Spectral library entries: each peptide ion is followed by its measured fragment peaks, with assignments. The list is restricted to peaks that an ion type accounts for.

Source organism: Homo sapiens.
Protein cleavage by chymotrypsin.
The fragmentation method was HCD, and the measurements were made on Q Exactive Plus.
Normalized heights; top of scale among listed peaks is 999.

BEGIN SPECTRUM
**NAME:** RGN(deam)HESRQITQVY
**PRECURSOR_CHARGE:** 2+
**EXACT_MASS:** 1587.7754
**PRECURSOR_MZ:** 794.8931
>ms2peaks
101.071 [14] (imm. Q)
102.055 [18] (imm. E)
110.071 [43] (imm. H)
136.075 [17] (imm. Y)
182.081 [19] (y1)
212.104 [32] (internal TQ-H2O)
214.129 [54] (b2)
230.114 [23] (internal TQ)
312.129 [55] (b3-NH3)
329.155 [999] (b3)
581.783 [14] (b10-H2O²⁺)
582.277 [15] (b10-NH3²⁺)
595.258 [49] (b5)
646.314 [39] (b11-NH3²⁺)
654.824 [47] (b11²⁺)
695.850 [19] (b12-NH3²⁺)
704.358 [102] (b12²⁺)
785.886 [290] (precursor-H2O²⁺)
786.383 [376] (precursor-NH3²⁺)
994.524 [70] (y8)
1123.573 [16] (y9)
1260.630 [700] (y10)
1375.642 [34] (y11)
END SPECTRUM
Match probability: 99%

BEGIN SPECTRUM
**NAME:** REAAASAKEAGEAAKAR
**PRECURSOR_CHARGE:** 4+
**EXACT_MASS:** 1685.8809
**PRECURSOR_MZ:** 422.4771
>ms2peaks
102.055 [829] (imm. E)
175.119 [355] (y1)
187.629 [307] (y3²⁺)
223.148 [448] (y4²⁺)
246.157 [685] (y2)
258.107 [170] (internal EAG)
258.666 [818] (y5²⁺)
351.697 [369] (y7²⁺)
357.188 [347] (b3)
374.251 [888] (y3)
387.216 [452] (y8²⁺)
396.881 [187] (y12³⁺)
417.973 [389] (precursor-H2O⁴⁺)
428.223 [801] (b4)
442.731 [512] (y9-H2O²⁺)
445.288 [999] (y4)
451.737 [691] (y9²⁺)
515.783 [487] (y10²⁺)
516.331 [233] (y5)
568.281 [366] (b6-H2O)
577.282 [210] (b12-H2O²⁺)
586.293 [962] (b6)
594.820 [279] (y12²⁺)
629.337 [616] (a7)
657.331 [880] (b7)
702.388 [218] (y7)
773.419 [354] (y8)
902.466 [175] (y9)
END SPECTRUM
Match probability: 99%

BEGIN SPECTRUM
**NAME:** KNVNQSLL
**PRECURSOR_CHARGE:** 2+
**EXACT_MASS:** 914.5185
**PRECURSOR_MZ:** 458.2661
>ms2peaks
101.071 [99] (imm. Q)
132.102 [999] (y1)
173.128 [190] (internal SL-CO)
183.113 [33] (internal SL-H2O)
186.124 [30] (internal NV-CO)
198.087 [88] (internal QS-H2O)
201.124 [119] (internal SL)
214.118 [38] (internal NV)
216.098 [54] (internal QS)
226.118 [43] (b2-NH3)
228.632 [51] (b4²⁺)
243.109 [98] (internal NQ)
243.145 [39] (b2)
245.186 [236] (y2)
292.661 [212] (b5²⁺)
312.127 [78] (internal NQS-H2O)
324.203 [46] (b3-H2O)
325.185 [36] (b3-NH3)
327.171 [868] (b6-H2O²⁺)
330.139 [37] (internal NQS)
336.176 [104] (b6²⁺)
342.213 [149] (b3)
439.230 [117] (b4-NH3)
456.257 [162] (b4)
567.288 [132] (b5-NH3)
584.316 [328] (b5)
653.336 [471] (b6-H2O)
654.327 [292] (b6-NH3)
671.347 [572] (b6)
766.419 [76] (b7-H2O)
767.404 [166] (b7-NH3)
784.431 [275] (b7)
END SPECTRUM
Match probability: 99%

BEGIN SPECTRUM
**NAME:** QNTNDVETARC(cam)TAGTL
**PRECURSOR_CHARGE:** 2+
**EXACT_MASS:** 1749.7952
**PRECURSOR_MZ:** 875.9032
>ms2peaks
101.071 [187] (a1)
131.081 [81] (internal GT-CO)
132.102 [166] (y1)
159.076 [207] (internal GT)
198.087 [276] (internal NT-H2O)
215.139 [117] (y2-H2O)
216.098 [138] (internal NT)
225.098 [234] (b2-H2O)
226.082 [357] (b2-NH3)
230.078 [58] (internal ND)
230.115 [72] (internal TAG)
233.148 [241] (y2)
243.108 [439] (b2)
272.160 [169] (y3-H2O)
290.172 [54] (y3)
326.146 [128] (b3-H2O)
327.128 [174] (b3-NH3)
331.125 [111] (internal TND)
343.198 [147] (y4-H2O)
344.157 [142] (b3)
440.186 [95] (b4-H2O)
441.171 [131] (b4-NH3)
555.215 [308] (b5-H2O)
556.198 [865] (b5-NH3)
573.225 [104] (b5)
654.282 [83] (b6-H2O)
655.269 [267] (b6-NH3)
722.315 [63] (b13-H2O²⁺)
760.372 [55] (y7-H2O)
778.385 [332] (y7)
783.330 [67] (b7-H2O)
784.315 [85] (b7-NH3)
801.341 [87] (b7)
810.350 [81] (b15²⁺)
849.424 [301] (y8)
866.897 [871] (precursor-H2O²⁺)
932.453 [75] (y9-H2O)
950.468 [661] (y9)
1061.495 [169] (y10-H2O)
1079.512 [999] (y10)
1112.494 [76] (b10-NH3)
1160.560 [55] (y11-H2O)
1178.581 [449] (y11)
1293.606 [244] (y12)
1373.576 [84] (b12-NH3)
1390.609 [66] (b12)
1407.652 [265] (y13)
1444.604 [73] (b13-NH3)
1445.609 [81] (b13-NH3 M+1)
1501.644 [79] (b14-NH3)
1508.696 [286] (y14)
1509.706 [290] (y14 M+1)
END SPECTRUM
Match probability: 99%